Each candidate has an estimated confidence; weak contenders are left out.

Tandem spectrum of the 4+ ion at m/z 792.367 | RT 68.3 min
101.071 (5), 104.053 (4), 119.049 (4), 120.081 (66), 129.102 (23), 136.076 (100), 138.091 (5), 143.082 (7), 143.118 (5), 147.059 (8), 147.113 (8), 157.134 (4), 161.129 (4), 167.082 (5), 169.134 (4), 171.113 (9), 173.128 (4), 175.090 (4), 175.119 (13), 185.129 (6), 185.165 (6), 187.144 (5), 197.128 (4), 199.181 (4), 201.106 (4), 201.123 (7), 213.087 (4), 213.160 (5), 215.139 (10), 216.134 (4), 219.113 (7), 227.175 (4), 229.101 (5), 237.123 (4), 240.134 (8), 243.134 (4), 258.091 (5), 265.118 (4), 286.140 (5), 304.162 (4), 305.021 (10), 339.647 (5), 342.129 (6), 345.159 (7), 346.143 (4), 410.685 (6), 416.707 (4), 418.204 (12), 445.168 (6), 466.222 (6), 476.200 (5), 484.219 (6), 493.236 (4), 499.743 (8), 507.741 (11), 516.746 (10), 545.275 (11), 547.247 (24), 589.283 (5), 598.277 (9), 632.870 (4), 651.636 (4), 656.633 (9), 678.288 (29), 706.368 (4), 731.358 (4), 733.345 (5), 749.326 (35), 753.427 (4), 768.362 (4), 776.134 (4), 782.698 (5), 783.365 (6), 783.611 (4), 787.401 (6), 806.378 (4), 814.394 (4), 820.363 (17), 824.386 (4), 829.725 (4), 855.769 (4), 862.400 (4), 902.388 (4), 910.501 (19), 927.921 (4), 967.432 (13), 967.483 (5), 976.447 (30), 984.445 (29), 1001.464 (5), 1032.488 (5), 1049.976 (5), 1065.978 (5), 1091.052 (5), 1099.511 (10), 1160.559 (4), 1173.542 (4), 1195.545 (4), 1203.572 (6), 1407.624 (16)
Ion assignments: 175.119 is y1 +R; 304.162 is y2 +E; 418.204 is y3 +N; 547.247 is y4 +E; 678.288 is y5 +M; 339.647 is y5 2+; 749.326 is y6 +A; 820.363 is y7 +A; 410.685 is y7 2+; 967.432 is y8 +F; 484.219 is y8 2+; 1407.624 is y12; 768.362 is y13 2+ +K; 862.400 is y15 2+ +TS; 984.445 is y17 2+ +PM[Oxidation]; 656.633 is y17 3+; 1065.978 is y18 2+ +Y; 171.113 is b2 +IG; 733.345 is b7; 143.118 is a2; 143.082 is internal AA; 157.134 is internal IA-CO; 185.129 is internal IA; 216.134 is internal SK; 219.113 is internal FA; 237.123 is internal TY-CO; 265.118 is internal TY; 342.129 is internal PED; 346.143 is internal PM[Oxidation]T; 104.053 is immonium M; 120.081 is immonium F; 136.076 is immonium Y
Candidates, best first:
  IGC[Carbamidomethyl]M[Oxidation]IAATTTYPM[Oxidation]TSKPEDVFAAMENER: good, 95%
Modifications: carbamidomethylation on C3, oxidation on M4 and oxidation on M13
Elemental formula: C133H212N34O47S4
Theoretical neutral mass: 3165.4127 Da
Taxon: Bacillus subtilis
Order not fixed by the main ion series: I1-G2, C3-A7, P12-M13, T14-S15, P17-V20

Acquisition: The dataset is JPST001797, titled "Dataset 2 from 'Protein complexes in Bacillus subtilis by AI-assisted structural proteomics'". The sample under study is from Bacillus subtilis subsp. subtilis str. 168. Experimental condition: strain: 168; material: cell debris (insoluble fraction); treatment: in-cell crosslinking with DSSO; fraction: SCX 1, SEC 6. Protease used: trypsin. Instrument of acquisition: Q Exactive HF.